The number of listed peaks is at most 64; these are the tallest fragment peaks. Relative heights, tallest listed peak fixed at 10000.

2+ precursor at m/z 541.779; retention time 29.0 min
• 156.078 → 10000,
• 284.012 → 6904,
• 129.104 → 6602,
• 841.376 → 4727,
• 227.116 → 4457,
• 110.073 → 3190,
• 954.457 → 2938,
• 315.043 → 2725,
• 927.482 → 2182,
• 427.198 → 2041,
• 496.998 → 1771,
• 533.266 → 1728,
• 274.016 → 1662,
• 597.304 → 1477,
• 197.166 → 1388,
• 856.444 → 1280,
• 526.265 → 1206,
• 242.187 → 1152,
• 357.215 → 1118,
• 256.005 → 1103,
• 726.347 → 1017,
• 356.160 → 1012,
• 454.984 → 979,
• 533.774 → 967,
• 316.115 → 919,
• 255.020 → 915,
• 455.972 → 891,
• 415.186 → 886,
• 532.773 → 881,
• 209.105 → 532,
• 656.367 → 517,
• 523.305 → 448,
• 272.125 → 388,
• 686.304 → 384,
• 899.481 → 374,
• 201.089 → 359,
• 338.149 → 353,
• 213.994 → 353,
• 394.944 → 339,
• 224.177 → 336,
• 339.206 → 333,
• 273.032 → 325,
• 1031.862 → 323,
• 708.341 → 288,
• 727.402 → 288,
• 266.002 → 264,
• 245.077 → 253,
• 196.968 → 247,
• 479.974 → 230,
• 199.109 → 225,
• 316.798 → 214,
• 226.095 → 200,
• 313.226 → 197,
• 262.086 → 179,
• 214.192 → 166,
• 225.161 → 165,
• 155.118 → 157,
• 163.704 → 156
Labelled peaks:
mz,ion
156.078,y1
227.116,y2
356.160,y3
427.198,y4
526.265,y5
597.304,y6
726.347,y7
841.376,y8
954.457,y9
242.187,b2
357.215,b3
656.367,b6
727.402,b7
856.444,b8
927.482,b9
209.105,y2-H2O
338.149,y3-H2O
708.341,y7-H2O
224.177,b2-H2O
225.161,b2-NH3
339.206,b3-H2O
214.192,a2
532.773,precursor-H2O++
533.266,precursor-NH3++
201.089,EA internal
245.077,DE internal
272.125,AEA internal
316.115,DEA internal
415.186,DEAV internal
110.073,imm H
Ranked matches:
- KLDEAVAEAH (firm)
PTMs: none
Chemical formula: C46H75N13O17
Monoisotopic mass: 1081.5404 Da
Intensity explained: 60%
Bonds covered: 9 of 9
Protein: Adenosylhomocysteinase (AHCY, P23526)
Location: 389-398
Taxon: Homo sapiens

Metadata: Taxonomy: Homo sapiens. MS/MS fragmentation: HCD.